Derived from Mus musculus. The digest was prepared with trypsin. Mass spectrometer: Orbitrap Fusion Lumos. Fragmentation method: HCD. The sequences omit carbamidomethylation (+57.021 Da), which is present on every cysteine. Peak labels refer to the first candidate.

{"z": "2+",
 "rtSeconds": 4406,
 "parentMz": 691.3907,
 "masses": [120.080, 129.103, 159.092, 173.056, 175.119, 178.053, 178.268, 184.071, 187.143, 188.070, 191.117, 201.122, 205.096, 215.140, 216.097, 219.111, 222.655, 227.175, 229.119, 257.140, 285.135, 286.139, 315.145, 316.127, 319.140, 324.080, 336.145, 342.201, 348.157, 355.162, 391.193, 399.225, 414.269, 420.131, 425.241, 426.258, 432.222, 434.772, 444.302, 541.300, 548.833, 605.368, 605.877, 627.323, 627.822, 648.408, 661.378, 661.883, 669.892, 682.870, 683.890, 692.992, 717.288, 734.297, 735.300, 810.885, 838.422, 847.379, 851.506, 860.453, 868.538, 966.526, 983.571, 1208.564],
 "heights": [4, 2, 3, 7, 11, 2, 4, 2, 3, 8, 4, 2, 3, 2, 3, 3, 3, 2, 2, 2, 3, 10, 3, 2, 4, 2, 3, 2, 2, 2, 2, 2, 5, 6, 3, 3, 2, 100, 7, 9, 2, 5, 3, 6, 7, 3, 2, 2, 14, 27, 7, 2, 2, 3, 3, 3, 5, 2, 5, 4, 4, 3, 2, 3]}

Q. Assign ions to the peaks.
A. 175.119 [y(1) +R], 444.302 [y(3) +RI], 868.538 [y(7)], 434.772 [y(7)++], 983.571 [y(8) +D], 548.833 [y(9)++ +I], 605.368 [y(10)++ +I], 173.056 [b(1) +(carb)-E], 286.139 [b(2) +I], 399.225 [b(3) +I], 851.506 [y(7)-NH3], 426.258 [y(7)-NH3++], 966.526 [y(8)-NH3], 682.870 [p-NH3++], 201.122 [internal ID-CO], 227.175 [internal II], 229.119 [internal ID], 342.201 [internal IID], 425.241 [internal IDPV]

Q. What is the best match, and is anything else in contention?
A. (carb)-EIIDPVLDRIR
Estimated probability: 0.90

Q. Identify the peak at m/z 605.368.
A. m/z 605.368 represents y(10)++, namely the last 10 residues (IIDPVLDRIR), charge 2+.

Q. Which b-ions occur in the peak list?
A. b1, b2 and b3.

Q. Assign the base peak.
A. Ion y(7)++ is the peak at m/z 434.772: the last 7 residues (PVLDRIR), charge 2+.